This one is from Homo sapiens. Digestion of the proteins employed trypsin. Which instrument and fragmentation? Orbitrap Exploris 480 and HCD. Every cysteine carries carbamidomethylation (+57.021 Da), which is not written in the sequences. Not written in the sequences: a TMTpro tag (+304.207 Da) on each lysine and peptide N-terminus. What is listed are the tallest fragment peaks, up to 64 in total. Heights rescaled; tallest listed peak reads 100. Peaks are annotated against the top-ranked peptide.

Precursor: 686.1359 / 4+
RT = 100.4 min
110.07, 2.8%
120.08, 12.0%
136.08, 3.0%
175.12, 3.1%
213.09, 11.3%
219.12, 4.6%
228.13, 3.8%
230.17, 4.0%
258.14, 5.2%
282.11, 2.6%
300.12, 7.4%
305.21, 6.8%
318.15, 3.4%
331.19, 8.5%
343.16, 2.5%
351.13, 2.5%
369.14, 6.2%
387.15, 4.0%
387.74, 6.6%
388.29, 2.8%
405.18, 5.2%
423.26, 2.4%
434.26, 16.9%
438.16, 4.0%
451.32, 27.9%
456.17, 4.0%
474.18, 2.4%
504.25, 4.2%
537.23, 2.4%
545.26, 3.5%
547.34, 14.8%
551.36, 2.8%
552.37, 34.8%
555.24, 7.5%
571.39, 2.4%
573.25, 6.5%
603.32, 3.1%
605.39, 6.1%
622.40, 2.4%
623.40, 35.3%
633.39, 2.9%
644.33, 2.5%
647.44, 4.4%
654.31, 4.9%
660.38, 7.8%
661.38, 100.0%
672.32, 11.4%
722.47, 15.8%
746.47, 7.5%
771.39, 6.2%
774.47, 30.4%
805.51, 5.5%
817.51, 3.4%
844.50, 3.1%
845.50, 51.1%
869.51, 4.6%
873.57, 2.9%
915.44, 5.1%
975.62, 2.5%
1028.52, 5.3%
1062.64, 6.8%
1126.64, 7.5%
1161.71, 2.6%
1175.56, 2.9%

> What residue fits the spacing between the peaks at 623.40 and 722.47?
The interval measures 99.07 and matches valine (V), residue mass 99.07.

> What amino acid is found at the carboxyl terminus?
Lysine, i.e. K.

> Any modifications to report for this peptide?
Yep: oxidation on M17.

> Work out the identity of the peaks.
451.32 -> y(1) | 552.37 -> y(2) | 623.40 -> y(3) | 722.47 -> y(4) | 869.51 -> y(5) | 1126.64 -> y(8) | 434.26 -> b(1) | 547.34 -> b(2) | 661.38 -> b(3) | 774.47 -> b(4) | 845.50 -> b(5) | 605.39 -> y(3)-H2O | 805.51 -> y(5)-CH4SO | 975.62 -> y(7)-CH4SO | 1062.64 -> y(8)-CH4SO | 1161.71 -> y(9)-CH4SO | 633.39 -> a(3) | 746.47 -> a(4) | 817.51 -> a(5) | 213.09 -> internal PD | 228.13 -> internal IN | 258.14 -> internal SGL | 282.11 -> internal PDS-H2O | 300.12 -> internal PDS | 318.15 -> internal GLM[+15.9949] | 387.15 -> internal PDSS | 405.18 -> internal SGLM[+15.9949] | 474.18 -> internal PDSSS | 573.25 -> internal PDSSSV | 305.21 -> tag ion

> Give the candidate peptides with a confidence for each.
EINLAPDSSSVVVSGLM[+15.9949]VATK
P(correct): 99%